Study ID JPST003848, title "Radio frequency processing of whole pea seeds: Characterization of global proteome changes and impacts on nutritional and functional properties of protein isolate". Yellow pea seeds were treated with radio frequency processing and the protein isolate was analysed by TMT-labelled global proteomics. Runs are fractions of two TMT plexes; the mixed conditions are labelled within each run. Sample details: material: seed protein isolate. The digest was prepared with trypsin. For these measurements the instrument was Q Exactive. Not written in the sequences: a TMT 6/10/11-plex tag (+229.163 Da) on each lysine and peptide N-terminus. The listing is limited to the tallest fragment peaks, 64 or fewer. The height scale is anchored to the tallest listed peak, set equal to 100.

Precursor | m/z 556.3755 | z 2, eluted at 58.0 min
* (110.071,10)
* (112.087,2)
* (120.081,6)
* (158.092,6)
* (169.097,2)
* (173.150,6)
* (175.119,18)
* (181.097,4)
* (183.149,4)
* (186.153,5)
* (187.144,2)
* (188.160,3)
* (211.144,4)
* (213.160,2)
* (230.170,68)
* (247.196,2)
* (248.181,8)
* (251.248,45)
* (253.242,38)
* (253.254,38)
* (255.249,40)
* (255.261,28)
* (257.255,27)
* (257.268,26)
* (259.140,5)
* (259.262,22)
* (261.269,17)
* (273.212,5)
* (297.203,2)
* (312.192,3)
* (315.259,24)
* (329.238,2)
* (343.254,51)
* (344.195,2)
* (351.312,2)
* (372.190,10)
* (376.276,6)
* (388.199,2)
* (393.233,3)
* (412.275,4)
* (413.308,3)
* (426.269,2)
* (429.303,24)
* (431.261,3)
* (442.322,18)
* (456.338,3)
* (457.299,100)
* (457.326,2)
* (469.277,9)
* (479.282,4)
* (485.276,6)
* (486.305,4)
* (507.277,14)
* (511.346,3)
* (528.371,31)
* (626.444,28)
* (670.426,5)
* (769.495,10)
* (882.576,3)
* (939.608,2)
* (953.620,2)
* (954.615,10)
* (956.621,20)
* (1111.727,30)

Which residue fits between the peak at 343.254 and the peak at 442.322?
Peak-to-peak difference 99.068; matches valine (V), residue mass 99.068.

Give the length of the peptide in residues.
The peptide is 8 residues long.

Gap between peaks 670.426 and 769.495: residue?
The spacing comes out at 99.069. That corresponds to valine (V), residue mass 99.068.

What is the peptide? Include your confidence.
IVLAPLTR
P(correct): 95%

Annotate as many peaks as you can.
imm R-NH3 112.087, y1-NH3 158.092, y1 175.119, intact tag 230.170, y2-NH3 259.140, int(PLT) 312.192, a1 315.259, b1 343.254, b2 442.322, y4-NH3 469.277, y4 486.305, b4 626.444, y6 670.426, y7 769.495

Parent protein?
12-oxophytodienoate reductase 1 (KIW84_060012, A0A9D4VYV4, Pisum sativum), residues 26 to 33 (not unique: other genes encoding it, 2).

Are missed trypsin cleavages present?
The peptide contains none.